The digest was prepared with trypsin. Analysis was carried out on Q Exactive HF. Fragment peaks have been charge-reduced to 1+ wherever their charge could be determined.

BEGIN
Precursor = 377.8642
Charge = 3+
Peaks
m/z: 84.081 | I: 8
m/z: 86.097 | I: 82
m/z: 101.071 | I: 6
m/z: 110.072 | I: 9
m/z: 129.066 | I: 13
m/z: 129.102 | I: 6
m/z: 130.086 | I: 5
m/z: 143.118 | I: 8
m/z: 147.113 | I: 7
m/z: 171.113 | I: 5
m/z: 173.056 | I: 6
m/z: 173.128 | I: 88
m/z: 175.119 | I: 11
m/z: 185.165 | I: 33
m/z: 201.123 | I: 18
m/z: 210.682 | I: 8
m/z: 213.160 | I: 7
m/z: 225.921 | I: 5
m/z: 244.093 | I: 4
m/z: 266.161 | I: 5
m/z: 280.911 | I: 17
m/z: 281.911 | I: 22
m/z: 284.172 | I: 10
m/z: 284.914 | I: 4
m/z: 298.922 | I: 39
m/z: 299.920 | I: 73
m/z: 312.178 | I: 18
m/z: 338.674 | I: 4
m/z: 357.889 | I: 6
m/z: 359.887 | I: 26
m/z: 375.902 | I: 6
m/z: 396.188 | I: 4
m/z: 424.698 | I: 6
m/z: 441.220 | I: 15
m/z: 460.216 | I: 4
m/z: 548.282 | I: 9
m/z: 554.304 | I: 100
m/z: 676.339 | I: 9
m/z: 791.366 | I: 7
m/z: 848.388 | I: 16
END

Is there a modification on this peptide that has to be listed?
Negative.

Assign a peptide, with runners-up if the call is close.
#1 LVAGDGATYHK	0.99

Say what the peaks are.
147.113 is y(1), 284.172 is y(2), 548.282 is y(4), 676.339 is y(6), 338.674 is y(6) 2+, 791.366 is y(7), 396.188 is y(7) 2+, 848.388 is y(8), 424.698 is y(8) 2+, 460.216 is y(9) 2+, 213.160 is b(2), 129.102 is y(1)-H2O, 130.086 is y(1)-NH3, 266.161 is y(2)-H2O, 185.165 is a(2), 244.093 is int(AGD), 84.081 is imm. K-NH3, 86.097 is imm. L/I, 110.072 is imm. H

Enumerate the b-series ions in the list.
b2.

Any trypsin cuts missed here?
None.